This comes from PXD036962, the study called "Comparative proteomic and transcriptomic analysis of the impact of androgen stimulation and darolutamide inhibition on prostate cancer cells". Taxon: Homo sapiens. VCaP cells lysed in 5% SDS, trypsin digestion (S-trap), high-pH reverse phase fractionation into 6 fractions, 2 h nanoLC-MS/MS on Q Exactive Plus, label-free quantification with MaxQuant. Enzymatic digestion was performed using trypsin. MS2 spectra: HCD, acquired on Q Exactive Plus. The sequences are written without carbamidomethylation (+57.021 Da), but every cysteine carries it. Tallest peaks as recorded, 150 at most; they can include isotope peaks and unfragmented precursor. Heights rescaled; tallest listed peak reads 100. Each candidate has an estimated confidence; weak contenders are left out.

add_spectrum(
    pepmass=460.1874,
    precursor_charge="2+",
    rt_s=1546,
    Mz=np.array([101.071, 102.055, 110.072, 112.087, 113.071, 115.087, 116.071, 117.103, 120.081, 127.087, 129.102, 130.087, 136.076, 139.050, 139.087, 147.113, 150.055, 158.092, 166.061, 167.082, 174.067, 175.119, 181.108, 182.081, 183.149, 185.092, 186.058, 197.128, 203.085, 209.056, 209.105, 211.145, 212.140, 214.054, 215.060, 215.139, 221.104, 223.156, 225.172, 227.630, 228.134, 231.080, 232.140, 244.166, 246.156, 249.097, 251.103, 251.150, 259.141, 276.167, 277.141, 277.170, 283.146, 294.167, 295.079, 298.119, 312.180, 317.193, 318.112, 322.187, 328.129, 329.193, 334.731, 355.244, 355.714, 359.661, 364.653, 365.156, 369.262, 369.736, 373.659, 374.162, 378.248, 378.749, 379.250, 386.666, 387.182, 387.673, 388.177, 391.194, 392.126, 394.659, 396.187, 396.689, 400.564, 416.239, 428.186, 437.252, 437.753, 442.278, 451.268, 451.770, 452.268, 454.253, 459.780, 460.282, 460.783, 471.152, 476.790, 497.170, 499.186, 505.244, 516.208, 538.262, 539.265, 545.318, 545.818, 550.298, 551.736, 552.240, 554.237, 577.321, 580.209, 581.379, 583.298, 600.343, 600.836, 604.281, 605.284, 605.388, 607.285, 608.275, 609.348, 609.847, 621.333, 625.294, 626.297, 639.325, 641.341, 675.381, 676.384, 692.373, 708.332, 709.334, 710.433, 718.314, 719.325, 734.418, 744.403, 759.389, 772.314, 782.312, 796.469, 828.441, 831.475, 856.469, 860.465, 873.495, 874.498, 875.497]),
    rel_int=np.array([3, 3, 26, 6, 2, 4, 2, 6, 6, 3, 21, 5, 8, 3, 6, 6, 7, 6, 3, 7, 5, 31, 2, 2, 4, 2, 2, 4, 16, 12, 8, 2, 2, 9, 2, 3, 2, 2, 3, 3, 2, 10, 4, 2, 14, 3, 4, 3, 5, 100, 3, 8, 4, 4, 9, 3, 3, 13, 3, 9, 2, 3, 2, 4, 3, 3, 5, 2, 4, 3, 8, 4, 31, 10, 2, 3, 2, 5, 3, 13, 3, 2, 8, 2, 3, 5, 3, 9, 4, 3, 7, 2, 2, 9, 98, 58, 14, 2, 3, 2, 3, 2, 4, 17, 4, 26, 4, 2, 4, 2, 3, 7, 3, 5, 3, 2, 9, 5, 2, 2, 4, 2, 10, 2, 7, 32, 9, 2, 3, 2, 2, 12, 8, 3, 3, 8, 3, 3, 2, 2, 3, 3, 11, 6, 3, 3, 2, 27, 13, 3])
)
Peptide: M[+15.9949]M[+15.9949]SFDTR
How sure: 99%
Mods: oxidation on M1 and oxidation on M2 | Chemical formula: C36H58N10O14S2 | Calculated monoisotopic mass: 918.3575 Da | Error: +2.9 ppm | Intensity explained: 25% | Bond coverage: 6 of 6 | From protein: Guanine nucleotide-binding protein subunit alpha-13 (GNA13, Q14344) | Residues: 122-128 | Observed mass: 918.360 Da
Fragment annotation:
mz,ion
112.087,imm(R-NH3)
120.081,imm(F)
158.092,y1-NH3
175.119,y1
231.080,b2-CH4SO
259.141,y2-NH3
276.167,y2
277.170,y2 M+1
295.079,b2
318.112,b3-CH4SO
386.666,y6²⁺
391.194,y3
428.186,p-CH4SO²⁺
497.170,M[+15.9949]SFD internal
538.262,y4
539.265,y4 M+1
580.209,b5-CH4SO
607.285,y5-H2O
625.294,y5
626.297,y5 M+1
708.332,y6-CH4SO
709.334,y6-CH4SO M+1